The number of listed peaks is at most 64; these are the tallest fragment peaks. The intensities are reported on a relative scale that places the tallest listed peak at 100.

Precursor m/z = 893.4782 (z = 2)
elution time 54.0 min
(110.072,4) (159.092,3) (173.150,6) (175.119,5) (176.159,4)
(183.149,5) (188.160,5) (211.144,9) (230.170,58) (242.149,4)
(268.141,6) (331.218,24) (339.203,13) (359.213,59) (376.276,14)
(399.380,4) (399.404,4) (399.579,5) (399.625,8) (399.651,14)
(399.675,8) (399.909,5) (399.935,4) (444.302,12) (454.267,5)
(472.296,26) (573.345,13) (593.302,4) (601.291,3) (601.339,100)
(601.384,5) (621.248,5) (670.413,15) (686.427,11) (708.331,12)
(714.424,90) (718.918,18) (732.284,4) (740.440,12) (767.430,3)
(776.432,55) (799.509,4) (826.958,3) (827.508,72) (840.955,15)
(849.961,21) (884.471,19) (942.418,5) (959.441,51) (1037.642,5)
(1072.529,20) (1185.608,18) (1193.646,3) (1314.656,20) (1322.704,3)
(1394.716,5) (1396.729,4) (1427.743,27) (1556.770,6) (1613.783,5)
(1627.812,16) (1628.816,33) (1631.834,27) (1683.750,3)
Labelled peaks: y5 (621.248), y8 +PLQ (959.441), y9 +I (1072.529), y10 +I (1185.608), y11 +E (1314.656), y12 +L (1427.743), b1 +[+229.1629]-E (359.213), b2 +L (472.296), b3 +E (601.339), b4 +I (714.424), b5 +I (827.508), b7 +PL (1037.642), b10^2+ +QRD (718.918), b11^2+ +D (776.432), b12^2+ +E (840.955), y6-NH3 (732.284), y8-NH3 (942.418), b11-H2O^2+ (767.430), a1 (331.218), a2 (444.302), a3 (573.345), a4 (686.427), a5 (799.509), p-H2O^2+ (884.471), int IP-CO (183.149), int IP (211.144), int LQ (242.149), int PLQ (339.203), whole tag (230.170)
Sequence: [+229.1629]-ELEIIPLQRDDES, probability 0.99
Modifications: a TMT 6/10/11-plex tag on the N-terminus; Chemical formula: C74[13C]4H129N18[15N]O28; Share of listed intensity explained: 73%; Cleavages seen: 10 of 12; Order not fixed by the main ion series: P6-L7, R9-D10

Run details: Source species: Rattus norvegicus. Enzyme: trypsin. Note that the data were acquired on Q Exactive with HCD fragmentation.